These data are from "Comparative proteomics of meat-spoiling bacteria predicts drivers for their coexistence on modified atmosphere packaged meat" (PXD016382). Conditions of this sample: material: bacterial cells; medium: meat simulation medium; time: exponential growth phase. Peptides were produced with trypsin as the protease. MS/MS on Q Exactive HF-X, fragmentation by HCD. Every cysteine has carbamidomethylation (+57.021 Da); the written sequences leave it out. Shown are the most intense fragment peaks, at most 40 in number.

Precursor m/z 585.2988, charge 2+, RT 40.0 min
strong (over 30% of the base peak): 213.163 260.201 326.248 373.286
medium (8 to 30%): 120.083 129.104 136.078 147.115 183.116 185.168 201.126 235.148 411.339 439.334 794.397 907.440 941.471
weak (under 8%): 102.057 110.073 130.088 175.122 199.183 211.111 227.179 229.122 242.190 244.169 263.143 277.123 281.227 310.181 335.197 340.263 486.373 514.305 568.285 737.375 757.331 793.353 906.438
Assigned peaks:
mz,ion
147.115,y1 +K
335.197,y3 +TS
737.375,y7
794.397,y8 +G
941.471,y9 +F
229.122,b2 +EV
129.104,y1-H2O
130.088,y1-NH3
211.111,b2-H2O
102.057,a1
201.126,a2
120.083,imm(F)
Plausible peptides:
1) EVFGSDSLTSK (very strong, 99%)
PTMs: none
Precursor error: +18.7 ppm
Bond coverage: 5 of 10
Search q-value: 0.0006
From protein: Branched-chain amino acid dehydrogenase (bcd, A0A1D2KIR8)
Measured neutral mass: 1168.583 Da
Order not fixed by the main ion series: E1-V2, S5-L8, T9-S10